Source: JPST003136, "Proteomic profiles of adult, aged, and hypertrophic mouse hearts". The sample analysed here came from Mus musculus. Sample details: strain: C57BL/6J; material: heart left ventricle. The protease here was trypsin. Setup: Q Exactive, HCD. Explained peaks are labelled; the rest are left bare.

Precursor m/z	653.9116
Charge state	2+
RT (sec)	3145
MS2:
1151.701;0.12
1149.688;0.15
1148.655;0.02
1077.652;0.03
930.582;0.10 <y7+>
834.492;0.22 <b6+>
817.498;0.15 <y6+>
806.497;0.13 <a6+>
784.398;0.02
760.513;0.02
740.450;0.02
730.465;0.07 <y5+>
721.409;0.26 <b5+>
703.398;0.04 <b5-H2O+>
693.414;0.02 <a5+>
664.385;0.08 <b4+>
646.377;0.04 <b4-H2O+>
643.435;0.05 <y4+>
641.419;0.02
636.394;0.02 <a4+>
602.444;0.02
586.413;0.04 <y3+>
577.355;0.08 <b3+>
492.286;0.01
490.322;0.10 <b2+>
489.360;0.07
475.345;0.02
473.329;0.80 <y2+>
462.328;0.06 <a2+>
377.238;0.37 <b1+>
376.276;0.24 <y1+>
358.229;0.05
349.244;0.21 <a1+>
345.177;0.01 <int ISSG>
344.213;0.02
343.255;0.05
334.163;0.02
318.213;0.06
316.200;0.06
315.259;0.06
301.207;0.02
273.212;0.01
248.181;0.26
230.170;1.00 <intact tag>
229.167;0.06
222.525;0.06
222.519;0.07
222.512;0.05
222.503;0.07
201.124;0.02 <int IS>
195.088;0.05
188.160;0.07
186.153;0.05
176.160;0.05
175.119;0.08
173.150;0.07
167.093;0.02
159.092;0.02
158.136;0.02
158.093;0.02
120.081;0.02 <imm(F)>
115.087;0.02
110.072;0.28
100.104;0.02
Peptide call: [+229.1629]-FISSGLPK[+229.1629]
Confidence: very strong, 99%
Modifications: a TMT 6/10/11-plex tag on the N-terminus and a TMT 6/10/11-plex tag on K8 | Calculated monoisotopic mass: 1305.8062 Da | Protein: Aconitate hydratase, mitochondrial (Aco2, Q99KI0) | Protein positions: 110-117 | Organism: Mus musculus | Measured neutral mass: 1305.809 Da | Residues the ladder does not order: none